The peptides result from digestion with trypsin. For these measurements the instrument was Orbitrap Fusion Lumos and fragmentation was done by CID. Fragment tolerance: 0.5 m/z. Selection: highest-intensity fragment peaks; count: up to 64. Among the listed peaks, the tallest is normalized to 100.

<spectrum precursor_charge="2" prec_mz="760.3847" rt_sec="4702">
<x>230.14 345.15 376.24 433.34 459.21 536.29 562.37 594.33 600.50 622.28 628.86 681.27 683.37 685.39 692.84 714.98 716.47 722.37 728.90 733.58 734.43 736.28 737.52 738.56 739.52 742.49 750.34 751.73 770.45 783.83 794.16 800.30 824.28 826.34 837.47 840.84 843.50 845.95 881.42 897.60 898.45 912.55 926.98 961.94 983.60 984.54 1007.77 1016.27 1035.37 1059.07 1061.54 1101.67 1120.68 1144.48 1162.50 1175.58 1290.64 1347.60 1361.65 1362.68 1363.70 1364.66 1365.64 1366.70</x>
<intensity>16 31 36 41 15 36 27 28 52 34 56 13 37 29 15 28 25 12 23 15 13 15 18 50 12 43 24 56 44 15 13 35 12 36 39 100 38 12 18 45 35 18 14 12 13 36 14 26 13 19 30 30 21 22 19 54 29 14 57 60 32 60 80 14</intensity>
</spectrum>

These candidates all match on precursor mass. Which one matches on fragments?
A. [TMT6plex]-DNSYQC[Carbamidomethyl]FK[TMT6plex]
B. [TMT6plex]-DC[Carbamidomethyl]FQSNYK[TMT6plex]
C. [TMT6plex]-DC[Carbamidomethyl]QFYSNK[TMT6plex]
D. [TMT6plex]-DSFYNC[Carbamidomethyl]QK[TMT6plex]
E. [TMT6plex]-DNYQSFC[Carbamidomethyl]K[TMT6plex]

Option E.

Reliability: 99%
Peaks accounted for: 751.73 prec-H2O²⁺, 1175.58 y7, 770.45 y4, 837.47 b5, 683.37 y3, 984.54 b6, 536.29 y2, 376.24 y1, 898.45 y5, 622.28 b3, 345.15 b1, 1061.54 y6, 594.33 a3, 750.34 b4, 1144.48 b7, 881.42 y5-NH3, 459.21 b2, 722.37 a4